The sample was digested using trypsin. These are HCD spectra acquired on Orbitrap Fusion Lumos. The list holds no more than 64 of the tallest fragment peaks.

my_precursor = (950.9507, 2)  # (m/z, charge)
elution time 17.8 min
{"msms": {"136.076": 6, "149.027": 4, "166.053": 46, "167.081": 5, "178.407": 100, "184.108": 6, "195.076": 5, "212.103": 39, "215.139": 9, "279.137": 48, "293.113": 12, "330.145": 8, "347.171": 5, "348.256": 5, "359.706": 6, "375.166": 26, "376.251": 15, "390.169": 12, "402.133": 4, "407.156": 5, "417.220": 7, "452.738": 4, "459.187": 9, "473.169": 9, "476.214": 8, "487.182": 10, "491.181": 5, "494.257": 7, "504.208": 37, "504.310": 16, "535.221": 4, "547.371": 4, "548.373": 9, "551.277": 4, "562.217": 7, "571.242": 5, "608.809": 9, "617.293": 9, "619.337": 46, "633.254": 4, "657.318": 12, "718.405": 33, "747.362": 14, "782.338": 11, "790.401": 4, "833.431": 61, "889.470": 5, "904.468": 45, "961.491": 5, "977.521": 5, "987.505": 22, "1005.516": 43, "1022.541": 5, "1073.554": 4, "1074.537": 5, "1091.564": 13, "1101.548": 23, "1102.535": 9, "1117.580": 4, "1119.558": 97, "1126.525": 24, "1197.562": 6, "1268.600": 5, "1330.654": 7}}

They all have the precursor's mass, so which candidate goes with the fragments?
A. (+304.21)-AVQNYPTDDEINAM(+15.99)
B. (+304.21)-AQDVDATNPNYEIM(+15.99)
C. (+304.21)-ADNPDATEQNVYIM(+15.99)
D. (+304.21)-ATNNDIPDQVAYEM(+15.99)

Candidate B.

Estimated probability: 0.99
Fragment matches:
b8: 1119.558
b5: 833.431
y2: 279.137
b3: 619.337
y1: 166.053
b6: 904.468
b7: 1005.516
int. NP: 212.103
int. PNYE: 504.208
b4: 718.405
int. PNY: 375.166
b8-H2O: 1101.548
b7-H2O: 987.505
b2: 504.310
b1: 376.251
a8: 1091.564
int. YE: 293.113
y3-H2O: 390.169
y6: 782.338
y2-CH4SO: 215.139
int. PNYEI: 617.293
b8-NH3: 1102.535
b10: 1330.654
int. NP-CO: 184.108
imm(Y): 136.076
a1: 348.256
int. NYE: 407.156
y4: 571.242
a7: 977.521